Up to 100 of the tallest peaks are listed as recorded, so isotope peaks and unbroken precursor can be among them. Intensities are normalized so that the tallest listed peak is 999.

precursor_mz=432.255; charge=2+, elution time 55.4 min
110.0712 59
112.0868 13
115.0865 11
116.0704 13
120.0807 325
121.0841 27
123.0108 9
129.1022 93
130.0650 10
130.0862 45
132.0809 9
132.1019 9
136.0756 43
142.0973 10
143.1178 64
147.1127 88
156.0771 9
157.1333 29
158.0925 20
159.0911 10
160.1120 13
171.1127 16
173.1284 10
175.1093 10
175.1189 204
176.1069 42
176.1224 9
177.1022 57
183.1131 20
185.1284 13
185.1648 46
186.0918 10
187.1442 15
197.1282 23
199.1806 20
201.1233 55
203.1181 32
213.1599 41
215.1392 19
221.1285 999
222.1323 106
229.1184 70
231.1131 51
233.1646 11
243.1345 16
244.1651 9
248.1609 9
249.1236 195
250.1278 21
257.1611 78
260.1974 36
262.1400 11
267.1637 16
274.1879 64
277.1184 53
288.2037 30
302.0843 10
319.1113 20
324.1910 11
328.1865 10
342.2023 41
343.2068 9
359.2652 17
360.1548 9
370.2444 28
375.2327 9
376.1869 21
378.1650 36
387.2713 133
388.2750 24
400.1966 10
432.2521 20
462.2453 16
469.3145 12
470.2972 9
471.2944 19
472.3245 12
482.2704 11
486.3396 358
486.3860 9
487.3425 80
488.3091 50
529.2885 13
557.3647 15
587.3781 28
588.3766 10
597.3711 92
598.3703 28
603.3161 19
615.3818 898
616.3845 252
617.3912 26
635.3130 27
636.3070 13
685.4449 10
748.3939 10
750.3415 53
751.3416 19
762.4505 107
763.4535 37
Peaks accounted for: a2 221.1285; y5 615.3818; y4 486.3396; imm(F) 120.0807; y5 iso1 616.3845; y1 175.1189; b2 249.1236; y3 387.2713; y6 762.4505; a2 iso1 222.1323; y5-H2O 597.3711; y4 iso1 487.3425; y2-NH3 257.1611; int. EV 229.1184; y2 274.1879; int. EV-CO 201.1233; int. FE 277.1184; b2-H2O 231.1131; int. VI-CO 185.1648; int. VI 213.1599; int. EVI 342.2023; y6 iso1 763.4535; b3 378.1650; y3-NH3 370.2444; y5-H2O iso1 598.3703; imm(F) iso1 121.0841; y5 iso2 617.3912; y3 iso1 388.2750; int. FEV 376.1869; b2 iso1 250.1278; y1-NH3 158.0925; p^2+ 432.2521; imm(R-NH3) 112.0868; y4-NH3 469.3145; int. EVI-H2O 324.1910; b3-H2O 360.1548; int. EVI iso1 343.2068; y1 iso1 176.1224
Sequences that fit:
- TFEVIVR 99%
Molecular formula: C40H66N10O11 | Explained intensity: 77% | Observed mass: 862.495 Da

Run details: Enzyme used for proteolysis: trypsin. These are HCD spectra acquired on Orbitrap Exploris 480.